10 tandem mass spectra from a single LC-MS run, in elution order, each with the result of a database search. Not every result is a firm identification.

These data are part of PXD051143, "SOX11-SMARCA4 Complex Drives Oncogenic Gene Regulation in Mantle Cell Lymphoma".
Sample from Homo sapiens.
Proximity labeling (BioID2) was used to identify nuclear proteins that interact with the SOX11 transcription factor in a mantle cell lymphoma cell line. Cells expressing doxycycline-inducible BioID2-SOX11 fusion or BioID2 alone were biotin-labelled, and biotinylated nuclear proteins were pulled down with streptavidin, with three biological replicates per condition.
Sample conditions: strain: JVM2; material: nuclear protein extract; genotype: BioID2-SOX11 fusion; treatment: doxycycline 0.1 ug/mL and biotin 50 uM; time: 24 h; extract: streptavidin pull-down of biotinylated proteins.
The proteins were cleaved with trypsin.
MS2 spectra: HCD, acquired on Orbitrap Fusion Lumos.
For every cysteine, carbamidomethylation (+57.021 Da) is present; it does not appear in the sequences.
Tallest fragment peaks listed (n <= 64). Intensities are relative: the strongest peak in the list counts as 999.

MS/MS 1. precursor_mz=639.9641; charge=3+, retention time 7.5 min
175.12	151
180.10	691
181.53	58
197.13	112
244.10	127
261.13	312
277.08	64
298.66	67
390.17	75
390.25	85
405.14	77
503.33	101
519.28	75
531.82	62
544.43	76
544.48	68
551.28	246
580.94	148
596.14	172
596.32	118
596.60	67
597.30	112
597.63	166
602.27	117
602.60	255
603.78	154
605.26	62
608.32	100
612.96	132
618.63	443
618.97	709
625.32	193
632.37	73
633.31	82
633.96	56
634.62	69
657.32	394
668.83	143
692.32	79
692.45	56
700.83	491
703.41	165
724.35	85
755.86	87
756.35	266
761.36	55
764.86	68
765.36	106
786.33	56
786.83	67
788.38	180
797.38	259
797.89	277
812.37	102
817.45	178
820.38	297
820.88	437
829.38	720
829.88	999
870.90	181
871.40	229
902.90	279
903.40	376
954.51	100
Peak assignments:
ion	m/z
y1 +R	175.12
y3 +SK	390.25
y4 +I	503.33
y5 +E	632.37
y6 +A	703.41
y7 +N	817.45
y8 +H	954.51
y9^2 +M[+15.9949]	551.28
y11^2 +PD	657.32
y12^2 +S	700.83
y13^2 +Q	764.86
y14^2 +E	829.38
y15^2 +M[+15.9949]	902.90
y15^3	602.27
b2 +IM[+15.9949]	261.13
b3 +E	390.17
b5 +QS	605.26
y9-64^2	519.28
y11-64^2	625.32
y12-64^2	668.83
y12-17^2	692.32
y13-18^2	755.86
y13-17^2	756.35
y14-64^2	797.38
y14-18^2	820.38
y15-64^2	870.90
b2-64	197.13
p-64^3	618.63
p-18^3	633.96
M[+15.9949]EQ internal	405.14
p-64^3 isotope	618.97
y13^2 isotope	765.36
y14-64^2 isotope	797.89
y14-18^2 isotope	820.88
y14^2 isotope	829.88
y15-64^2 isotope	871.40
y15^2 isotope	903.40
Putative peptide: IM[+15.9949]EQSPDM[+15.9949]HNAEISKR
Match confidence: confident, 99%
Monoisotopic mass: 1916.8720 Da; Precursor error: -0.8 ppm; Observed mass: 1916.870 Da

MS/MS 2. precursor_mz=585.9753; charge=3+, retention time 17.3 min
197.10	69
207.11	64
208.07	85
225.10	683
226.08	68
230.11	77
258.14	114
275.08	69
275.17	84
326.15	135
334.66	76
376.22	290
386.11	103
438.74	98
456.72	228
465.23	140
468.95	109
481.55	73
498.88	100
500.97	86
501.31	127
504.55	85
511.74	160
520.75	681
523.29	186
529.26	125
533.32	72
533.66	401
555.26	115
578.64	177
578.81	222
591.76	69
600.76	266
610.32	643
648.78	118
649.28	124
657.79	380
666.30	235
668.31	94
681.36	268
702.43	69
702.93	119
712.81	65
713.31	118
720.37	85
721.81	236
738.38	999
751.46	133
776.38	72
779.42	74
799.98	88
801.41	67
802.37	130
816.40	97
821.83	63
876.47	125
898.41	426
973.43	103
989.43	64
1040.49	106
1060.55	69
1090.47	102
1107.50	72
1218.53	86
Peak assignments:
ion	m/z
y8	779.42
y9 +P	876.47
y9^2	438.74
y11 +PS	1060.55
Putative peptide: AAAAAATAPPSPGPAQPGPR
Match confidence: possible, 60%
Observed mass: 1754.904 Da
Likely co-fragmented peptide: SHTGERPFQCNQCGASFTQK (4+), giving b2 225.10, y2 275.17, b3 326.15, y3 376.22, y4 523.29, y5 610.32, b6 668.31, y6 681.36, y7 738.38, y8 898.41, b9 1040.49

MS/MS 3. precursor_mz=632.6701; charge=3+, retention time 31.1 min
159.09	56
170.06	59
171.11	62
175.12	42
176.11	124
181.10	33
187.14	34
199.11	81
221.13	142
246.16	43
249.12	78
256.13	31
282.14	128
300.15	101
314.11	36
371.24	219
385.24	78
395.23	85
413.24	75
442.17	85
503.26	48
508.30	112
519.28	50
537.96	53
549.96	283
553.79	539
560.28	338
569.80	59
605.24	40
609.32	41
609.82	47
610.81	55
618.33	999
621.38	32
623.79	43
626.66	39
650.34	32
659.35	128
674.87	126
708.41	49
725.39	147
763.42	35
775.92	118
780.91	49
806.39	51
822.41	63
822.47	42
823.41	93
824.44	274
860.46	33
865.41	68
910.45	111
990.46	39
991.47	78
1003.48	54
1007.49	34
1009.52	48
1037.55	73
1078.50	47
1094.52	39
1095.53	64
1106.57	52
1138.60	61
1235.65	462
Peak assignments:
ion	m/z
y1 +R	175.12
y3 +PV	371.24
y4 +H	508.30
y5 +I	621.38
y6 +S	708.41
y9 +SQN	1037.55
y9^2	519.28
y10 +T	1138.60
y10^2	569.80
y11 +P	1235.65
y11^2	618.33
y12^2 +L	674.87
y13^2 +T	725.39
y14^2 +T	775.92
y15^2 +P	824.44
y15^3	549.96
b2 +FT	249.12
y11-18^2	609.32
y11-17^2	609.82
a2	221.13
p-18^3	626.66
TP-28 internal	171.11
TP-18 internal	181.10
TP internal	199.11
TPT-18 internal	282.14
TPT internal	300.15
PTTL internal	413.24
Putative peptide: FTPTTLPTSQNSIHPVR
Match confidence: confident, 99%
Monoisotopic mass: 1894.9901 Da; Precursor error: -0.9 ppm; Source protein: PHD finger protein 21A (PHF21A, Q96BD5); Location: 269-285; Observed mass: 1894.988 Da
Likely co-fragmented peptide: SAPVM[+15.9949]LTLSDSK (2+), giving b3 256.13, y6 650.34, y7 763.42, y8 910.45, y9 1009.52, y10 1106.57

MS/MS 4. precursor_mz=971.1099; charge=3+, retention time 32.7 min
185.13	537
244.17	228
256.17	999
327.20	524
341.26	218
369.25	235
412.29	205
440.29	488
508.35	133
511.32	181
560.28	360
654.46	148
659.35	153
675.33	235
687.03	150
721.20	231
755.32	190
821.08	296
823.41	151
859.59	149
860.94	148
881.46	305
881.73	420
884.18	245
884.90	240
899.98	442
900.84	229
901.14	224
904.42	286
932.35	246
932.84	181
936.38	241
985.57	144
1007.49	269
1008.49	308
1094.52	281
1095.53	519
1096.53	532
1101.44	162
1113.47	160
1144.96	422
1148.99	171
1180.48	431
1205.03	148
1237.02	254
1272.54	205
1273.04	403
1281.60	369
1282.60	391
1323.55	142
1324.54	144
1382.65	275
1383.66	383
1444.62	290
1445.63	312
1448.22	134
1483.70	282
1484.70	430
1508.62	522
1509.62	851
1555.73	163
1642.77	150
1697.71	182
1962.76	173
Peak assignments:
ion	m/z
y2 +PK	244.17
y12	1508.62
b2 +LA	185.13
b3 +A	256.17
b4 +L	369.25
b5 +A	440.29
y12-64	1444.62
a4	341.26
a5	412.29
y12-64 isotope	1445.63
y12 isotope	1509.62
Putative peptide: LAALALASSENSSSTPEECEEM[+15.9949]SEKPK
Match confidence: possible, 60%
Observed mass: 2910.308 Da

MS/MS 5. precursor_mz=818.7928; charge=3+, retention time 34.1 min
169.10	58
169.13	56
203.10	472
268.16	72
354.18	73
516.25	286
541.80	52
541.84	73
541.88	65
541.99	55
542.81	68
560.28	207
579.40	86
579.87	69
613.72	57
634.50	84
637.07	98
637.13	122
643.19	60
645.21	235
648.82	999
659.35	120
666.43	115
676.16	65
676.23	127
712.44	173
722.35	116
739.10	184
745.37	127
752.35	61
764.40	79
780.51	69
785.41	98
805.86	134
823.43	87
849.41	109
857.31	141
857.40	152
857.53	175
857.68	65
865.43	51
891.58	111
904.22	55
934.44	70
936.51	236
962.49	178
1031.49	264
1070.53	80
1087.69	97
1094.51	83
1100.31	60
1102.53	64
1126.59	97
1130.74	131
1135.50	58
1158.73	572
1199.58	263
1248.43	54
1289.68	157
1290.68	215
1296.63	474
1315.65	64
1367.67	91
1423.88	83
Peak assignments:
ion	m/z
y8	934.44
y9 +P	1031.49
y9^2	516.25
y10 +A	1102.53
y11 +P	1199.58
y12 +P	1296.63
y12^2	648.82
y13 +A	1367.67
b5	579.40
b6 +S	666.43
b8 +PK	891.58
b10 +PV	1087.69
b11 +A	1158.73
b11^2	579.87
b14 +PPA	1423.88
b14^2	712.44
a11	1130.74
AP internal	169.10
PVA internal	268.16
Putative peptide: RIPVLSPKPVAPPAPPSSSQLCR
Match confidence: probable, 90%
Monoisotopic mass: 2453.3577 Da; Precursor error: -0.5 ppm; Observed mass: 2453.357 Da

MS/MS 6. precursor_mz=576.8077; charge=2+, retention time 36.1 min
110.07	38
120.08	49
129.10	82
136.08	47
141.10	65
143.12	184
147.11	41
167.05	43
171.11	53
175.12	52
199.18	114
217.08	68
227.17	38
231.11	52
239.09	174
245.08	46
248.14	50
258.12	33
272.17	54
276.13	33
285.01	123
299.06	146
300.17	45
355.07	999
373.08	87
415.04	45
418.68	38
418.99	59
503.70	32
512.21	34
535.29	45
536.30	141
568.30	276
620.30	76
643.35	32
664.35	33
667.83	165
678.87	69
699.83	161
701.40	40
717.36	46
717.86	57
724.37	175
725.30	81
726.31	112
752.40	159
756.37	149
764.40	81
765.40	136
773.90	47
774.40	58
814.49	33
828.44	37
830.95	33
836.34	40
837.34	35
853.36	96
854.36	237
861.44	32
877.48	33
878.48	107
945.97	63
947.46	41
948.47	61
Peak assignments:
ion	m/z
y1 +K	147.11
y4 +LM[+15.9949]Q	535.29
y6 +TQ	764.40
y7 +L	877.48
b2 +QF	276.13
y1-18	129.10
b2-18	258.12
a2	248.14
imm F	120.08
Putative peptide: QFLTQLM[+15.9949]QK
Match confidence: probable, 90%
Monoisotopic mass: 1151.6009 Da; Precursor error: -0.0 ppm; Source protein: Splicing factor 3A subunit 1 (SF3A1, Q15459); Location: 180-188; Observed mass: 1151.601 Da

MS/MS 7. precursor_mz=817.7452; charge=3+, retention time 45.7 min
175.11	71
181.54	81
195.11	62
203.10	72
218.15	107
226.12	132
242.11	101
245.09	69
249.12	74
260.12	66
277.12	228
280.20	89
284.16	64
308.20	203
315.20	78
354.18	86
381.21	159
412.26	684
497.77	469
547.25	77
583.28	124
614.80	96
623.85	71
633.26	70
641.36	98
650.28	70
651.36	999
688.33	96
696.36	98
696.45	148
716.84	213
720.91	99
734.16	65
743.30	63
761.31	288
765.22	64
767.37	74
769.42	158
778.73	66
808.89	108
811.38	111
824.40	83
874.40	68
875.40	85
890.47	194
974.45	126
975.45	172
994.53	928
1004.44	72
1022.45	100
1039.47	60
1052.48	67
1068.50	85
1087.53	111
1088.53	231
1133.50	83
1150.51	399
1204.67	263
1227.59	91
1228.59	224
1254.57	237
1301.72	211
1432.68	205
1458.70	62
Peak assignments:
ion	m/z
y2 +AK	218.15
y3 +P	315.20
y4 +P	412.26
y6 +TQ	641.36
y7 +Q	769.42
y9 +PQ	994.53
y9^2	497.77
y11 +PL	1204.67
y12 +P	1301.72
y12^2	651.36
b2 +FE	277.12
b9	1022.45
b10 +Q	1150.51
b8-18	875.40
b9-18	1004.44
a2	249.12
TT-28 internal	175.11
PP internal	195.11
TT internal	203.10
QP internal	226.12
GTT-18 internal	242.11
PM[+15.9949] internal	245.09
GTT internal	260.12
PPL internal	308.20
PQQ internal	354.18
PQQTQ internal	583.28
PM[+15.9949]GTTE internal	633.26
Putative peptide: FELPM[+15.9949]GTTEQPPLPQQTQPPAK
Match confidence: probable, 90%
Monoisotopic mass: 2450.2152 Da; Precursor error: -0.6 ppm; Source protein: Cleavage and polyadenylation specificity factor subunit 4 (CPSF4, O95639); Location: 169-190; Observed mass: 2450.214 Da

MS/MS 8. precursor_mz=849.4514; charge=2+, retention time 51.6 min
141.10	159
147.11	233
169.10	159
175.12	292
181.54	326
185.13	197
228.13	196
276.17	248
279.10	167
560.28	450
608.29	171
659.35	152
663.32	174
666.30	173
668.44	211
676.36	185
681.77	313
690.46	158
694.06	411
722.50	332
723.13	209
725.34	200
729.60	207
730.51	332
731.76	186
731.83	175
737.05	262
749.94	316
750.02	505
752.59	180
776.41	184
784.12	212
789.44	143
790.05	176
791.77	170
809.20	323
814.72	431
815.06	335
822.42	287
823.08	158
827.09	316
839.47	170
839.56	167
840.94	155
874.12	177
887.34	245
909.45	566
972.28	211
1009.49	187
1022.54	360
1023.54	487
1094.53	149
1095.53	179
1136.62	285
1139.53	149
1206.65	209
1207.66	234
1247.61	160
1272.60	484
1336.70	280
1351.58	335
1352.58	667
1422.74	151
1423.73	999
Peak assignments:
ion	m/z
y1 +K	147.11
y6	608.29
y8 +TL	822.42
y9 +S	909.45
y10 +L	1022.54
y12 +AL	1206.65
y14 +SE	1422.74
b2 +FK	276.17
b6	676.36
b7 +L	789.44
p-17^2	840.94
Putative peptide: FKSEALLSTLTSDASK
Match confidence: probable, 90%
Monoisotopic mass: 1696.8883 Da; Precursor error: -0.0 ppm; Source protein: Inhibitor of growth protein 3 (ING3, Q9NXR8); Location: 166-181; Observed mass: 1696.888 Da

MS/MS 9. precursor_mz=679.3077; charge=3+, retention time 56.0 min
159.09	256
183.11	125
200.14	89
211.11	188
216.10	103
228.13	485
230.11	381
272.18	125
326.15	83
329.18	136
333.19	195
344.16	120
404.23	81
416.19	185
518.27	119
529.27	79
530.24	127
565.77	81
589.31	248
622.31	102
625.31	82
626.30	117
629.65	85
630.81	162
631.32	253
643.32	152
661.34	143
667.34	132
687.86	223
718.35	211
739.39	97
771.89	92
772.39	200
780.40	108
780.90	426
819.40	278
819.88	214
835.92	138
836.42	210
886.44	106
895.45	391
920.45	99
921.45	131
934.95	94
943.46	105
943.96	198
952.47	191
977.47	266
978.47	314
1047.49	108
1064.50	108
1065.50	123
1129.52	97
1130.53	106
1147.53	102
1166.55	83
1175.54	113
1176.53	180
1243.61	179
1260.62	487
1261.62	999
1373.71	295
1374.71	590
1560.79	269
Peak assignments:
ion	m/z
y9	1176.53
y13^2	819.88
y3-18^2	211.11
Putative peptide: FSYPDIHFDM[+15.9949]NLTYEK
Match confidence: possible, 60%
Not ruled out: NTNEEDDEVREAMTRAR, unlikely, 10%
The evidence is split between these peptides.
Observed mass: 2034.901 Da
Likely co-fragmented peptide: INTQWLLTSGTTEANAWK (3+), giving b2 228.13, b3 329.18, y2 333.19, y3 404.23, y4 518.27, y5 589.31, b5 643.32, y6 718.35, y7 819.40, y8 920.45, y9 977.47, y10 1064.50

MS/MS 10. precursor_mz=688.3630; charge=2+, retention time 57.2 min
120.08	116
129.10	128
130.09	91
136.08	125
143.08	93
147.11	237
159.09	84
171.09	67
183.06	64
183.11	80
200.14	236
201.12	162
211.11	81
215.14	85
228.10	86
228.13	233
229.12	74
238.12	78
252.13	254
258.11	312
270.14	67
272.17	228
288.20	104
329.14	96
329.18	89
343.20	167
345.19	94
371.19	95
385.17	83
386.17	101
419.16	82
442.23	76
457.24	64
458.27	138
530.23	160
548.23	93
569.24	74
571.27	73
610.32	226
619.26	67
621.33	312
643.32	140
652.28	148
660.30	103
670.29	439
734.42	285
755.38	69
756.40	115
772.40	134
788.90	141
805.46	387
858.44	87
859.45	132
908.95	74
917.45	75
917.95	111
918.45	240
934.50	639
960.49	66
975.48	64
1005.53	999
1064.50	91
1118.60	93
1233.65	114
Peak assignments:
ion	m/z
y2 +PR	272.17
y4 +SV	458.27
y5 +Y	621.33
y6 +L	734.42
y7 +A	805.46
y8 +E	934.50
y9 +A	1005.53
y11 +DI	1233.65
b2 +AA	143.08
b3 +D	258.11
b4 +I	371.19
b5 +A	442.23
b6 +E	571.27
b9 +ALY	918.45
a4	343.20
DI-28 internal	201.12
DI internal	229.12
imm Y	136.08
Putative peptide: AADIAEALYSVPR
Match confidence: confident, 99%
Monoisotopic mass: 1374.7143 Da; Precursor error: -2.1 ppm; Observed mass: 1374.711 Da